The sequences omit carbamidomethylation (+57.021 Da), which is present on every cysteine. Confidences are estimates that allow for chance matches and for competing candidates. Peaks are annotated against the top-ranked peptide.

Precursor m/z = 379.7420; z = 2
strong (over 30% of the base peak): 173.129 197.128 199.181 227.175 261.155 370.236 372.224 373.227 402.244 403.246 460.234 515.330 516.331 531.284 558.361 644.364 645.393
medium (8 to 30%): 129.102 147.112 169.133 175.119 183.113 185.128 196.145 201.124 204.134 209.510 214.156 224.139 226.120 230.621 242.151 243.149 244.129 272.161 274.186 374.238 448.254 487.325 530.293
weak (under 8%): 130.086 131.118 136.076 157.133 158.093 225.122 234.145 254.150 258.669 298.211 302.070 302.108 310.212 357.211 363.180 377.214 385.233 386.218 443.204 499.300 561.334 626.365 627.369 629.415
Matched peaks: 129.102: y1-H2O, 130.086: y1-NH3, 147.112: y1, 173.129: a2, 183.113: b2-H2O, 201.124: b2, 244.129: y2-NH3, 254.150: b3-H2O, 261.155: y2, 272.161: b3, 298.211: int ALL, 357.211: y3-NH3, 374.238: y3, 487.325: y4, 558.361: y5, 645.393: y6
Rank 1: ISALLNK
Chance of being right: 99%
Precursor mass error: -0.5 ppm
Explained intensity: 27%
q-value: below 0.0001
Protein: Amino acid ABC transporter substrate-binding protein (BSQ49_01945, A0A3Q8CB63)
Protein's organism: Liquorilactobacillus hordei
Order not fixed by the main ion series: none

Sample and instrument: Proteolysis: trypsin. Instrument: Q Exactive HF; fragmentation: HCD.